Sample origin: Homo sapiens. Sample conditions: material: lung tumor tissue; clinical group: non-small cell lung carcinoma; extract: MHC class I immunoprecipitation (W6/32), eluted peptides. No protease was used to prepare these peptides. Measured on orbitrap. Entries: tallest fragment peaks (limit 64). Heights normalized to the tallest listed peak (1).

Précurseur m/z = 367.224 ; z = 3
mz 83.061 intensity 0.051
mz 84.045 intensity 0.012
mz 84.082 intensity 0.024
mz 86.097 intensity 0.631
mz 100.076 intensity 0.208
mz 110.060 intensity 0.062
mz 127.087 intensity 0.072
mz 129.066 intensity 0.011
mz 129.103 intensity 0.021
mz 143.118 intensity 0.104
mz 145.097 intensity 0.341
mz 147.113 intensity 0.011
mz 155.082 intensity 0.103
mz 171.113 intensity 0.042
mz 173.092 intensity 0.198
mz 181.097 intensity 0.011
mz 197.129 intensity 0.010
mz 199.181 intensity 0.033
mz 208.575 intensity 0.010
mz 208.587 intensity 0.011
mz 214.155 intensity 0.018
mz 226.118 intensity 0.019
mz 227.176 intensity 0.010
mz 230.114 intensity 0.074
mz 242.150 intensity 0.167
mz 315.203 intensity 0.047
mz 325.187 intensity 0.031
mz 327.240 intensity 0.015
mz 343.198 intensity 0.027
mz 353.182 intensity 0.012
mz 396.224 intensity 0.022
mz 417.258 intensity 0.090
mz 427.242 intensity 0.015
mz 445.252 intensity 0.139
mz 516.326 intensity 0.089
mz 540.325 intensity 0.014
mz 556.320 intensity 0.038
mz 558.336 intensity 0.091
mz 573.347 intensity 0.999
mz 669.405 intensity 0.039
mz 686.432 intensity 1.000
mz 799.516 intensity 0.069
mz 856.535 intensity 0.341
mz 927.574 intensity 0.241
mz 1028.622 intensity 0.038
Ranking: {"ATAGIIGVNRK": "99%"}
PTMs: none | Elemental formula: C47H86N16O14 | Backbone bonds with an ion: 9 of 10 | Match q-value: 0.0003 | Neutral mass: 1098.650 Da | Order not shown by the fragments: N9-R10
Interpreted peaks: y1 (147.113), y3 (417.258), y4 (516.326), y5 (573.347), y6 (686.432), y7 (799.516), y8 (856.535), y9 (927.574), y10 (1028.622), b2 (173.092), y1-H2O (129.103), y5-NH3 (556.320), y6-NH3 (669.405), b2-H2O (155.082), b3-H2O (226.118), b5-H2O (396.224), a2 (145.097), int. AG (129.066), int. GI-CO (143.118), int. GI (171.113), int. II-CO (199.181), int. II (227.176), int. TAG (230.114), int. AGI (242.150), int. TAGI (343.198), int. GVNR (427.242), Imm-K-NH3 (84.082), Imm-L/I (86.097)